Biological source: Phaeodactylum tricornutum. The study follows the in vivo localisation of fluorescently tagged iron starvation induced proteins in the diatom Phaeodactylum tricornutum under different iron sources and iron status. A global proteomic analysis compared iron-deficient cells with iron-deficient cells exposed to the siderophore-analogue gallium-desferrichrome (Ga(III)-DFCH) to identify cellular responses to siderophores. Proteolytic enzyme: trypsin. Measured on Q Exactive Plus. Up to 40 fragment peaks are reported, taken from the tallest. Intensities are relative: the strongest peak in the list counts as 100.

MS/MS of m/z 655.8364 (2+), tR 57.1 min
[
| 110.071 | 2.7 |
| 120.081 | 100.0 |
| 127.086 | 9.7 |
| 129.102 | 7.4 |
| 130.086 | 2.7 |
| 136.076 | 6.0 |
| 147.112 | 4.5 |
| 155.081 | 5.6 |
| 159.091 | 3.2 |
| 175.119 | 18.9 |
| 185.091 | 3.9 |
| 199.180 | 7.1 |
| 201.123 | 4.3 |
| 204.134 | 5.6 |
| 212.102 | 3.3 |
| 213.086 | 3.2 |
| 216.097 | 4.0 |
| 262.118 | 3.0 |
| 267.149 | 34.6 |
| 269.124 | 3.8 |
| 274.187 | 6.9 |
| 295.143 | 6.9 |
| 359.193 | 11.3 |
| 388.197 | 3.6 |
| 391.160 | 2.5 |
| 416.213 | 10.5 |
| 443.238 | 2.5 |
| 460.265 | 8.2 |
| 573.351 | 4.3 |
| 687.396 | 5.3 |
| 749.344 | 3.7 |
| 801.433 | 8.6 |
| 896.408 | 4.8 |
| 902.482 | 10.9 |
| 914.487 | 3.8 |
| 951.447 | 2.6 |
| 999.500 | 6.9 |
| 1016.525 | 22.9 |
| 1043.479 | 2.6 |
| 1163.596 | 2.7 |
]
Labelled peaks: y1 (175.119); y2 (274.187); y3 (460.265); y4 (573.351); y5 (687.396); y6 (801.433); y7 (902.482); y8 (1016.525); y9 (1163.596); b2 (295.143); y3-17 (443.238); y8-17 (999.500); a2 (267.149); int NT (216.097); int FN (262.118); imm F (120.081); imm W (159.091)
Ranking:
1) FFNTNNLWVR: 99%
Chemical formula: C62H87N17O15
Precursor error: +1.1 ppm
Share of listed intensity explained: 68%
Backbone bonds with an ion: 9 of 9
Protein match: UDP-Glucose-Pyrophosphorylase/Phosphoglucomutase (UGP/PGM, B7GE51)
Location: 282-291
Observed mass: 1309.658 Da